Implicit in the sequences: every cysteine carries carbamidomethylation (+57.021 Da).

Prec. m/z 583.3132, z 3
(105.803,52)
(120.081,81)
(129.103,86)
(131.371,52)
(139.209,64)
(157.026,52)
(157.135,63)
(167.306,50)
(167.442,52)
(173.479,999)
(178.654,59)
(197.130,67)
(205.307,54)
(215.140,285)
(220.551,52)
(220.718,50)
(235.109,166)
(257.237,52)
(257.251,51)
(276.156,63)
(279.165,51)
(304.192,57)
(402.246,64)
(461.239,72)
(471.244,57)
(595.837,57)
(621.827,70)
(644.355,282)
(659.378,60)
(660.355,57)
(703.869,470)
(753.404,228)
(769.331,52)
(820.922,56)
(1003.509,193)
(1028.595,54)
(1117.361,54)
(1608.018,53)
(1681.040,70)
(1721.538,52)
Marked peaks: y2 +EK at 276.156; y4 +GQ at 461.239; y6 +VV at 659.378; y10++ at 595.837; y11++ +E at 660.355; y12++ +S at 703.869; y13++ +V at 753.404; b11++ at 644.355; y1-H2O at 129.103; a2 at 215.140; Imm-F at 120.081
Best hit: EIVSELDRFVVGQEK
P(correct): 99%
PTMs: none | Precursor error: +1.5 ppm | Backbone bonds with an ion: 7 of 14 | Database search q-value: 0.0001 | Protein's organism: Nitratidesulfovibrio vulgaris | Order not shown by the fragments: E1-I2, L6-F9, G12-Q13, E14-K15

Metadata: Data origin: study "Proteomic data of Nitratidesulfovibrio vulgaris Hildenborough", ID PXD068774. The analysed material came from Nitratidesulfovibrio vulgaris str. Hildenborough. Experimental condition: strain: Hildenborough DSM 644; material: whole cell pellet; treatment: no sulfamethoxazole; dose: 0 µM; medium: hydrogen, acetate, sulfate; time: day 31, late stationary phase; extract: tryptic digest of crude extract. The sample was digested using trypsin. Acquired on Orbitrap Fusion with HCD.